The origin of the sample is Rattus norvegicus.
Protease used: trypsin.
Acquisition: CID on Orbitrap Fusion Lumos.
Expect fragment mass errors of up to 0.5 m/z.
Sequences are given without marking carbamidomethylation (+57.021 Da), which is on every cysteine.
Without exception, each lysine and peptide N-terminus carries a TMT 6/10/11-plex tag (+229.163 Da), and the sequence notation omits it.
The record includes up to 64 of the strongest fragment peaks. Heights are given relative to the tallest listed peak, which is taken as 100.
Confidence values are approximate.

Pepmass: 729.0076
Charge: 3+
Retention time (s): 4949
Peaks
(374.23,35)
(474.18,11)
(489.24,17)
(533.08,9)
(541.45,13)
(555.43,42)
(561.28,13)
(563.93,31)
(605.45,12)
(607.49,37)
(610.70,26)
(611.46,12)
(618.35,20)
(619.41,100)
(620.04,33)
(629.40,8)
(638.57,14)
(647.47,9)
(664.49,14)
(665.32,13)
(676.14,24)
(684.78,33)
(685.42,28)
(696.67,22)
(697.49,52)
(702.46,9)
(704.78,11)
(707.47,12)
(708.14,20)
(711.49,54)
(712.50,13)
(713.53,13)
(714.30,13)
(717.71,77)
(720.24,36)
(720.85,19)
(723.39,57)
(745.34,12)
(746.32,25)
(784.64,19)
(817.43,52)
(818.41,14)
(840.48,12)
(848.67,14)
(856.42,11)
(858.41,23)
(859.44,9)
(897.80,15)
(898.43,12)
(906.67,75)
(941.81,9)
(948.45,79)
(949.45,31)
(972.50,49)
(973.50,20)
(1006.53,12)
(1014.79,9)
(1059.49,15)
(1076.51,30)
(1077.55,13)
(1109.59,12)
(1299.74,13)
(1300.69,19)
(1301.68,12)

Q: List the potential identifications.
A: DESPSINHQMAQEDAQR
Reliability: almost certain, 99%

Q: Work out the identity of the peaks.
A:
374.23,y3
474.18,b2
489.24,y4
555.43,b8²⁺
561.28,b3
607.49,y10²⁺
618.35,y5
619.41,b9²⁺
664.49,y11²⁺
684.78,b10²⁺
711.49,b11-H2O²⁺
720.24,b11²⁺
723.39,p-H2O³⁺
745.34,b5
746.32,y6
784.64,b12²⁺
817.43,y7
818.41,y7 iso1
856.42,y15²⁺
858.41,b6
859.44,b6 iso1
906.67,b14²⁺
941.81,b15²⁺
948.45,y8
949.45,y8 iso1
972.50,b7
973.50,b7 iso1
1059.49,y9-NH3
1076.51,y9
1077.55,y9 iso1
1109.59,b8

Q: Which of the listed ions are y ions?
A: y3, y4, y5, y6, y7, y8, y9, y10, y11 and y15.

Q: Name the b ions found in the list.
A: b2, b3, b5, b6, b7, b8, b9, b10, b11, b12, b14 and b15.

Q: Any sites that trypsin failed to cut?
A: Missed sites: 0.